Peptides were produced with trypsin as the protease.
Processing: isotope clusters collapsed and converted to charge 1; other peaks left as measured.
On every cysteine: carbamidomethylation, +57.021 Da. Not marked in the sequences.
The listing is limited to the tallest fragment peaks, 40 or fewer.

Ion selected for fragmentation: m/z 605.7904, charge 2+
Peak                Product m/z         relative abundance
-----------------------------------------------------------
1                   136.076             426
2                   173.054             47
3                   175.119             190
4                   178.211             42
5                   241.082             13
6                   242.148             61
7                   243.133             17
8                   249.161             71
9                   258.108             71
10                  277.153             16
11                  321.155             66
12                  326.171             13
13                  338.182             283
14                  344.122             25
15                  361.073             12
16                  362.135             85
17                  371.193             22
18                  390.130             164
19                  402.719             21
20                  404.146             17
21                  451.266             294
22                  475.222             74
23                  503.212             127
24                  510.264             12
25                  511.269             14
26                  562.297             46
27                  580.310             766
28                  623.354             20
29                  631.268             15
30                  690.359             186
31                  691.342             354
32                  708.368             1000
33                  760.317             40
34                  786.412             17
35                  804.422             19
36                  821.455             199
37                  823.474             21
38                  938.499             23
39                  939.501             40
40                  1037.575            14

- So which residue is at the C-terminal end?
  Residue: arginine (R).

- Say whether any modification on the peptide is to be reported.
  Yes. The peptide carries the following: cyclisation to pyroglutamate on the N-terminus.

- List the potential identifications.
  [-17.0265]-QDYLQELYR - high

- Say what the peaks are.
  - y1, 175.119
- y2, 338.182
- y3, 451.266
- y4, 580.310
- y5, 708.368
- y6, 821.455
- b3, 390.130
- b4, 503.212
- b5, 631.268
- b6, 760.317
- y2-NH3, 321.155
- y4-H2O, 562.297
- y5-H2O, 690.359
- y5-NH3, 691.342
- y6-NH3, 804.422
- y6-NH3(2+), 402.719
- a3, 362.135
- a4, 475.222
- int(LQ), 242.148
- int(EL), 243.133
- int(YL-CO), 249.161
- int(QE), 258.108
- int(YL), 277.153
- int(LQE), 371.193
- Imm-Y, 136.076

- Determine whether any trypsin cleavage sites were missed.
  It has none.

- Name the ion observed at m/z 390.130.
  m/z 390.130 = b3; the first 3 residues (QDY), charge 1+.

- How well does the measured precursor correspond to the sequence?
  Taking 605.7906 as the calculated m/z, the error equals -0.3 ppm.

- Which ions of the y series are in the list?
  y1, y2, y3, y4, y5 and y6.